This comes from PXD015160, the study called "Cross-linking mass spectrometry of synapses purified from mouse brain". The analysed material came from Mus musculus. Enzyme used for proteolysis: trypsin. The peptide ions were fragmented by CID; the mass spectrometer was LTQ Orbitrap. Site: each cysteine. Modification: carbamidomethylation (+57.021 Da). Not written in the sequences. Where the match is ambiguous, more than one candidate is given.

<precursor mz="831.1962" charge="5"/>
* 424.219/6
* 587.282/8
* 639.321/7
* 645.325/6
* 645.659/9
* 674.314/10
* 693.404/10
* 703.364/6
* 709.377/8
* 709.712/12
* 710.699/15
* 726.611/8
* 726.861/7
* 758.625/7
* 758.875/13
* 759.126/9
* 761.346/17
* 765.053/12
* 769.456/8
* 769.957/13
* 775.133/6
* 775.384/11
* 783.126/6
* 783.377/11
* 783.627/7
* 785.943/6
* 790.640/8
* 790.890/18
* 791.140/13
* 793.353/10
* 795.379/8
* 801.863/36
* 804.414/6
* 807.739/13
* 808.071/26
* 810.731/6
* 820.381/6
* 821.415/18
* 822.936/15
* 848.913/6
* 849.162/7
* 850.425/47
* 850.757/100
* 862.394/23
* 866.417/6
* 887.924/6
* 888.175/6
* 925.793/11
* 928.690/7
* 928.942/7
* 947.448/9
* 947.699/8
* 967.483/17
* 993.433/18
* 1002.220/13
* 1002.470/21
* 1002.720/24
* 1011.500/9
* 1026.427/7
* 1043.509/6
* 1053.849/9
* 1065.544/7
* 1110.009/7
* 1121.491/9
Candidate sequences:
1. RPTEQQQPQPHHIPTSAPVYQ[Deamidated]QPQQQQMTSSYGGYK, 40%
2. RPTEQQQPQPHHIPTSAPVYQQ[Deamidated]PQQQQMTSSYGGYK, 40%
3. other, 20%
The site of the modification is ambiguous.
Measured neutral mass: 4150.945 Da
Assigned peaks (top candidate):
* 424.219 = y4
* 587.282 = y5
* 645.325 = b17^3+
* 645.659 = b17^3+ isotope
* 674.314 = y6
* 710.699 = b19^3+
* 761.346 = y7
* 765.053 = b20^3+
* 793.353 = y14-17^2+
* 801.863 = y14^2+
* 808.071 = b21^3+
* 850.757 = b22^3+
* 862.394 = y8
* 925.793 = b24^3+
* 967.483 = b17^2+
* 993.433 = y9
* 1053.849 = b27^3+
* 1065.544 = b19^2+
* 1110.009 = y19^2+
* 1121.491 = y10